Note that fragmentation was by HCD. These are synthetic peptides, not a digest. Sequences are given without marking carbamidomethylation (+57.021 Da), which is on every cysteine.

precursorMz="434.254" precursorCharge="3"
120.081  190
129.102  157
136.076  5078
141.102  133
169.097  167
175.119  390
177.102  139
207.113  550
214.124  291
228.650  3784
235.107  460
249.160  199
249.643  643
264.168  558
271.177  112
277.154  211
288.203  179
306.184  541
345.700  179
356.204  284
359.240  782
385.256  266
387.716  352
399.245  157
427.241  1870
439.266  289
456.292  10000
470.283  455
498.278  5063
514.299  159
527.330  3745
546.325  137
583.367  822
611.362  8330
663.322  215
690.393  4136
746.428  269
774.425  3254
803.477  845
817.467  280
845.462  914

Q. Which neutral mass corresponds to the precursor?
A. By the relation M = (m/z − 1.00728) × 3, M is 1299.740 Da.

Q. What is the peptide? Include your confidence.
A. RAQAALYAPALR
Confidence: 99%
Not ruled out: none

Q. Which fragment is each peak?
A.
y4 456.292
b6 611.362
Imm-Y 136.076
b5 498.278
y6 690.393
y4++ 228.650
y5 527.330
b7 774.425
b4 427.241
b8 845.462
y7 803.477
a6 583.367
y3 359.240
b5++ 249.643
y5++ 264.168
int. YA-CO 207.113
b6++ 306.184
int. YA 235.107
a5 470.283
y1 175.119
b7++ 387.716
b4++ 214.124
y4-NH3 439.266
b3 356.204
a8 817.467
a7 746.428
int. LY 277.154
int. LY-CO 249.160
y2 288.203
y6++ 345.700
int. AP 169.097
a4 399.245
int. AP-CO 141.102
y2-NH3 271.177

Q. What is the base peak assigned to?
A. The annotation at m/z 456.292 is y4, which stands for the last 4 residues (PALR), charge 1+.

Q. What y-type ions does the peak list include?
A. y1, y2, y3, y4, y5, y6 and y7.

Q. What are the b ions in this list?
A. b3, b4, b5, b6, b7 and b8.